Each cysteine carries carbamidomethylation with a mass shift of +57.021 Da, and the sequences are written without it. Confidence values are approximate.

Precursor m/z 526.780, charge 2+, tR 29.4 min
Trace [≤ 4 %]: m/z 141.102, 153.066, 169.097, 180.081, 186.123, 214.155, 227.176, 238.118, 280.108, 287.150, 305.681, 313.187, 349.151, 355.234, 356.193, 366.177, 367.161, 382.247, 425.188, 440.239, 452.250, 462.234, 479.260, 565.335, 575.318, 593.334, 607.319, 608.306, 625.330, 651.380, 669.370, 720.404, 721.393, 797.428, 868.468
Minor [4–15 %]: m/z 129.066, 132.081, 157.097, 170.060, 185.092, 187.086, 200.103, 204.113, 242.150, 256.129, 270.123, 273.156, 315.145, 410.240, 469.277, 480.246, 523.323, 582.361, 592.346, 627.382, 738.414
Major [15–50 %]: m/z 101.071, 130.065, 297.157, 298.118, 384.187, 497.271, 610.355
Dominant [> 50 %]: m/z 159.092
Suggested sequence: QWLM[Oxidation]RFR
Est. probability: 50%
Next best: another sequence or form, probability 50%
Annotation: immonium W 159.092, a1 101.071, b2-NH3 298.118, y5 738.414, b2 315.145, y5-NH3 721.393, y4 625.330, y4-NH3 608.306, a2 287.150

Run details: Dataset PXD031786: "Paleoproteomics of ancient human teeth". The sample originates from Homo sapiens. The sample: material: ancient tooth. Enzymatic digestion was performed using trypsin. Acquired on Orbitrap Exploris 480.